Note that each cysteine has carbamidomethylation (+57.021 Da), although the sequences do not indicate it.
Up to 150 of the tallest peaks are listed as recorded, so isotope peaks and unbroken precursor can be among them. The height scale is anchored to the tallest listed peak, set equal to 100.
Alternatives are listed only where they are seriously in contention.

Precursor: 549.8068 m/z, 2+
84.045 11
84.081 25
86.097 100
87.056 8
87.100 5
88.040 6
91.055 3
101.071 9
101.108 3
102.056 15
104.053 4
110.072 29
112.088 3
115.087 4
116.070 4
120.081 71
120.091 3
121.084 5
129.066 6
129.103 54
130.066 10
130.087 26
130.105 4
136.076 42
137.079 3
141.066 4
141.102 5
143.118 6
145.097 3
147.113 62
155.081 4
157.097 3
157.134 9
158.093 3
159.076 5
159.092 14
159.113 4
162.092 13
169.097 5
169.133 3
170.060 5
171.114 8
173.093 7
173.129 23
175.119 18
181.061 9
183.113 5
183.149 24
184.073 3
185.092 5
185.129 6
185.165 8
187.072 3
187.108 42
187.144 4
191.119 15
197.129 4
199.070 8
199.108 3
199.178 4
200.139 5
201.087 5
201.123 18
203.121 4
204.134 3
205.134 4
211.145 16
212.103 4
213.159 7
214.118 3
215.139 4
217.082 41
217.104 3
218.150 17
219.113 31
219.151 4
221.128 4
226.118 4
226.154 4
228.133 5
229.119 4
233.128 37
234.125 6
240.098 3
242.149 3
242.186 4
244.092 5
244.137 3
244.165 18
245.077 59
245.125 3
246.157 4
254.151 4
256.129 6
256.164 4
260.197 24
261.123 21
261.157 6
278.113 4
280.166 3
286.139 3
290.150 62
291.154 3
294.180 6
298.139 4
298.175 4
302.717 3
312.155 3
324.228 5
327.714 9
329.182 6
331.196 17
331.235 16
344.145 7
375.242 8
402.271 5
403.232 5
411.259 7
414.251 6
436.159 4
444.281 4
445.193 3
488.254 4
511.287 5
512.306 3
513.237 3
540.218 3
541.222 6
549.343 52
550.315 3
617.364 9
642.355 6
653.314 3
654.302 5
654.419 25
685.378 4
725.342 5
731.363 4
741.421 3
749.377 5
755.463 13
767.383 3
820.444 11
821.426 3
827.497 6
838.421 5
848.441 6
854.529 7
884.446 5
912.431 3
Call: DEVTPLLSPK
How sure: 99%
PTMs: none
Calculated mass: 1097.5968 Da
Intensity explained: 33%
Backbone bonds with an ion: 7 of 9
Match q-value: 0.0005
Precursor neutral mass: 1097.599 Da
Fragment assignments: 84.045 imm(E-H2O); 84.081 imm(K-NH3); 86.097 imm(L/I); 87.100 imm(L/I) 13C; 88.040 a1; 101.108 imm(K); 102.056 imm(E); 129.103 y1-H2O; 130.087 y1-NH3; 130.105 y1-H2O 13C; 147.113 y1; 217.082 a2; 226.154 y2-H2O; 244.165 y2; 245.077 b2; 280.166 int VTP-H2O; 298.175 int VTP; 324.228 int PLL; 327.714 y6(2+); 331.196 y3; 344.145 b3; 411.259 int VTPL; 444.281 y4; 445.193 b4; 654.419 y6; 755.463 y7; 854.529 y8

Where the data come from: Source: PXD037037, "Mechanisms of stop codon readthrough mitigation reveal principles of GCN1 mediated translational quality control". Organisms in this study: Caenorhabditis elegans and Homo sapiens. Digested with trypsin. Peptides were fragmented with HCD and the spectra were recorded on Q Exactive HF.